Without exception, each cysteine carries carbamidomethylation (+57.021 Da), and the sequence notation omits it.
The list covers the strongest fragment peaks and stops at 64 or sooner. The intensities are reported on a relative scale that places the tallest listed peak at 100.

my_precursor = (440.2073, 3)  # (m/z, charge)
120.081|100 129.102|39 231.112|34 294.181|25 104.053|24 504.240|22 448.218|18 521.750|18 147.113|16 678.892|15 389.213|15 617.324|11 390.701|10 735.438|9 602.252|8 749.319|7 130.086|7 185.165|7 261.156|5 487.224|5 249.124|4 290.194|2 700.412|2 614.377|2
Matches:
  EFFDSQRDFK [0.99]
Cleavages seen: 5 of 9; Protein: Outer membrane porin F (oprF, Q88L46); Position in protein: 39-48
Assignments: 120.081 is Imm-F, 129.102 is y1-H2O, 294.181 is y2, 448.218 is y7^2, 521.750 is y8^2, 147.113 is y1, 390.701 is y6^2, 130.086 is y1-NH3, 487.224 is int(DSQR), 249.124 is a2

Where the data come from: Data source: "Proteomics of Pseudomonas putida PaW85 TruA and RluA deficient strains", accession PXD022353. Organism of origin: Pseudomonas putida KT2440. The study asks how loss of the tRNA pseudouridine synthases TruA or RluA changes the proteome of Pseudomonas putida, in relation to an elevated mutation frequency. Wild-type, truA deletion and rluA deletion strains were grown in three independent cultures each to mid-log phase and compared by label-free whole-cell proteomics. Experimental condition: strain: PaW85 (KT2440 isogenic); material: whole cells; genotype: truA deletion; medium: M9 glucose + casamino acids; time: mid-log phase. The enzyme used for digestion was trypsin. The instrument was LTQ Orbitrap XL.